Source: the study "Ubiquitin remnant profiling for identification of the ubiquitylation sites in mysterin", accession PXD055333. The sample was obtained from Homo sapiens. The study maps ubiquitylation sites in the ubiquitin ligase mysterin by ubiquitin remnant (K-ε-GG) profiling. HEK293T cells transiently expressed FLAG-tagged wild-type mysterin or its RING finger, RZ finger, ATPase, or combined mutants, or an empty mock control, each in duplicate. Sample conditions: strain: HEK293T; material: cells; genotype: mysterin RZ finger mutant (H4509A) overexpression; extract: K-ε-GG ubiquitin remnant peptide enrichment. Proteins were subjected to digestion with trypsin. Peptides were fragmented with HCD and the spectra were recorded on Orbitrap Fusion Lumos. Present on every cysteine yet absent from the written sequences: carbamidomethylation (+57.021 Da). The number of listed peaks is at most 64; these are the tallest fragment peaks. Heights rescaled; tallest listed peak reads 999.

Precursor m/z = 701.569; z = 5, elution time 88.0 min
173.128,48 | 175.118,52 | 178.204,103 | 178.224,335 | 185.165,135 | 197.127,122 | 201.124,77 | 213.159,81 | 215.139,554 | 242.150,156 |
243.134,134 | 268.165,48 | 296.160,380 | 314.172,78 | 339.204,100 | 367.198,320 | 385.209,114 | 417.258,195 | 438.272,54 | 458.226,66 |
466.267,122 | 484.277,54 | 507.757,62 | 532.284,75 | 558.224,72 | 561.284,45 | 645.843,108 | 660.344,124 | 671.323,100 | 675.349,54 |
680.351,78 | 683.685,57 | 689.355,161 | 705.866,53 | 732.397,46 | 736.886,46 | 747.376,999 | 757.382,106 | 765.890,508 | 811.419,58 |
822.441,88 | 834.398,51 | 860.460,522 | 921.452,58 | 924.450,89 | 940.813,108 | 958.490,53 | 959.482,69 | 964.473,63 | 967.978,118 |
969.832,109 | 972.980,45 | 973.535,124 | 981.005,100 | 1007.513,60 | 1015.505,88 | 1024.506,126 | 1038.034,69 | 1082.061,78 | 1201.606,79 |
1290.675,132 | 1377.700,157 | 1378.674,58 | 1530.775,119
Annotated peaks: y1 (175.118), y2 (417.258), y3 (532.284), y4 (660.344), y5 (747.376), y6 (860.460), y7 (973.535), y12 (1530.775), y12^2 (765.890), y13^2 (822.441), y22^3 (940.813), y23^3 (969.832), y24^3 (1007.513), b2 (243.134), b3 (314.172), b4 (385.209), b5 (484.277), y12-NH3^2 (757.382), b3-H2O (296.160), b4-H2O (367.198), b5-H2O (466.267), a2 (215.139), internal-IS-CO (173.128), internal-VI-CO (185.165), internal-IS (201.124), internal-VI (213.159), internal-AAV (242.150), internal-PTMNNL (671.323)
Possible sequences:
1. EIAAVISPELEHLDK[+114.0429]TLPTMNNLISQDK[+114.0429]R [probable, 85%]
Mods: a diglycine remnant of ubiquitin on K15 and a diglycine remnant of ubiquitin on K28
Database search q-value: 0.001
Species: Homo sapiens
Measured neutral mass: 3502.809 Da